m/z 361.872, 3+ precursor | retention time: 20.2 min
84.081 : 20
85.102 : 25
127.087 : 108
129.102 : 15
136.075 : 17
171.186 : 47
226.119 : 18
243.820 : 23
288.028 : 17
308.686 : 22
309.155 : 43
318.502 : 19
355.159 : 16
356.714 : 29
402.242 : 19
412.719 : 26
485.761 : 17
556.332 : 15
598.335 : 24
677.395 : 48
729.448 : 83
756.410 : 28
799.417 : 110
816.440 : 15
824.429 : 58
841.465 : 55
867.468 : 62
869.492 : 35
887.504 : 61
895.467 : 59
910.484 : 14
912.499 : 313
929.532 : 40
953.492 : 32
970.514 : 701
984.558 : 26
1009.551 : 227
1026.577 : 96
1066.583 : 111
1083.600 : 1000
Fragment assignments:
* 729.448 = y5
* 929.532 = y7
* 1026.577 = y8
* 226.119 = b3
* 355.159 = b4
* 356.714 = y5-NH3²⁺
* 841.465 = y6-NH3
* 912.499 = y7-NH3
* 1009.551 = y8-NH3
* 127.087 = a2
* 1083.600 = prec
Putative peptide: GPAERRERL
Match confidence: 98%
Modified residues: none
Calculated monoisotopic mass: 1082.5945 Da
Explained intensity: 54%
Backbone bonds with an ion: 4 of 8
Observed mass: 1082.594 Da

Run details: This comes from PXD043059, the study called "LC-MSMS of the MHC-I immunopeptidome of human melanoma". This sample is of Homo sapiens origin. Sample details: extract: MHC class I immunoprecipitated peptides. Proteolytic digestion was not part of the sample preparation. The instrument used was orbitrap.